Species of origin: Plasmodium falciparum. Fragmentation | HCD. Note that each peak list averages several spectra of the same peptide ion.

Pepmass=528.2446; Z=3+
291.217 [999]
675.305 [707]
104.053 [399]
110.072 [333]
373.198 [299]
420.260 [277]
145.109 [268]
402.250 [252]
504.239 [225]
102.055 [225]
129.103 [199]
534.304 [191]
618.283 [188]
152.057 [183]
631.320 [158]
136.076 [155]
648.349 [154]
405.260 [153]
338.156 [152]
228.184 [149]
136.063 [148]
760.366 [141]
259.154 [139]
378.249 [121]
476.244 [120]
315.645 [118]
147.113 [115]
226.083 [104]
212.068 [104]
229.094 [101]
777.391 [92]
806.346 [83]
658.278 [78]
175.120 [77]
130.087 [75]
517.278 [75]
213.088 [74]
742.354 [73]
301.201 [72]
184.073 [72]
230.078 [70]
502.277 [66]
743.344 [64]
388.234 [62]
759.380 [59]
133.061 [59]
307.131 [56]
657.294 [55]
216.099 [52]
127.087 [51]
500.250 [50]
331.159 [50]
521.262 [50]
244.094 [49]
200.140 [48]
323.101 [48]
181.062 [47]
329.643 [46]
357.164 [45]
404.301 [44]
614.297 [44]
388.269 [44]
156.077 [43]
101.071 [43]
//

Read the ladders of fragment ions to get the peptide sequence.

The precursor has m/z 528.2446 and charge 3+, which gives a neutral mass of 1581.712 Da.

The y series is read from the C-terminus and starts from water plus a proton (19.018):
y1 291.217: +272.199 = K(+144.10)
y2 420.260: +129.043 = E
y3 534.304: +114.044 = N
y4 648.349: +114.045 = N
y5 777.391: +129.042 = E
Subtracting the last y ion from MH+: 805.33 = a gap (residues unknown)

Starting from a proton (1.007), the b series reads from the N-terminus:
b1 259.154: +258.147 = N with the terminal +144.10
b2 373.198: +114.044 = N
b3 504.239: +131.041 = M
b4 618.283: +114.044 = N
b5 675.305: +57.022 = G
b6 806.346: +131.041 = M

So the match is [iTRAQ4plex]-NNMNGMENNEK[iTRAQ4plex], and its mass works out to 1581.712 Da.

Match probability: 99%
Ion assignments: y1 = 291.22 | y2 = 420.26 | y3 = 534.30 | y4 = 648.35 | y5 = 777.39 | b1 = 259.15 | b2 = 373.20 | b3 = 504.24 | b4 = 618.28 | b5 = 675.31 | b6 = 806.35 | y2-H2O = 402.25 | y3-NH3 = 517.28 | y4-NH3 = 631.32 | y5-H2O = 759.38 | y5-NH3 = 760.37 | b5-H2O = 657.29 | b5-NH3 = 658.28 | a3 = 476.24 | int EN-CO = 216.10 | int EN-H2O = 226.08 | int NN = 229.09 | int EN = 244.09 | imm(E) = 102.06 | imm(M) = 104.05 | intact tag = 145.11